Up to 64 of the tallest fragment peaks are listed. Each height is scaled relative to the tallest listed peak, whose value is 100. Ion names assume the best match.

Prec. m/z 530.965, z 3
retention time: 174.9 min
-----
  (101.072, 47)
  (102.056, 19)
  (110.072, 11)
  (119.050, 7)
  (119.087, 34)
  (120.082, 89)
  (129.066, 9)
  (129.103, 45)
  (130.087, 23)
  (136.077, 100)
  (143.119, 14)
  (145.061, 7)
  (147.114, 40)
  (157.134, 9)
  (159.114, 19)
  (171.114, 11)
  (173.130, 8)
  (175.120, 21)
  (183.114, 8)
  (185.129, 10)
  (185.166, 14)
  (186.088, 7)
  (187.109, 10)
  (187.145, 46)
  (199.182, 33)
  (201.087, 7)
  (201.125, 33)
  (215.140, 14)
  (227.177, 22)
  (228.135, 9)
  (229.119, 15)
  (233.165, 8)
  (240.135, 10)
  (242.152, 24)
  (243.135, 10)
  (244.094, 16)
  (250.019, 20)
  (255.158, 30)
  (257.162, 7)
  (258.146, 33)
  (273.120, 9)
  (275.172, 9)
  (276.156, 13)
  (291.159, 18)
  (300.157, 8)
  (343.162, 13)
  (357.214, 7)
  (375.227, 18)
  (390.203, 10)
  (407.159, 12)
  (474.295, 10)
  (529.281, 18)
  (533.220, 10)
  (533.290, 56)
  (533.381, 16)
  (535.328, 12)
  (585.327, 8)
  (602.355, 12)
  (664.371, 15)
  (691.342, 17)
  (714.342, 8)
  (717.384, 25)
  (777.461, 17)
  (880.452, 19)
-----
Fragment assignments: y1 147.114, y2 276.156, y3 375.227, y4 474.295, y5 602.355, y6 717.384, y7 880.452, b2 227.177, y1-H2O 129.103, y1-NH3 130.087, y2-H2O 258.146, y3-H2O 357.214, y5-NH3 585.327, a2 199.182, internal-QSG 273.120, internal-DQV 343.162, internal-YDQ 407.159, imm. Q 101.072, imm. E 102.056, imm. Y 136.077
Putative IDs:
* LLIQSGVYDQVVEK	99%
Mods: none
Molecular formula: C72H119N17O23
Calculated mass: 1589.8665 Da
Stretches of unproven order: I3-V7

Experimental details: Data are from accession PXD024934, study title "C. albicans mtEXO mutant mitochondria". The sample is from Candida albicans. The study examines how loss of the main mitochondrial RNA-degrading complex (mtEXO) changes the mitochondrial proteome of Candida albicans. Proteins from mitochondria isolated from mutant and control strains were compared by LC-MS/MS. Sample details: material: isolated mitochondria; extract: FASP trypsin digest. Proteins were proteolysed with trypsin. MS instrument: LTQ Orbitrap Elite | fragmentation: HCD.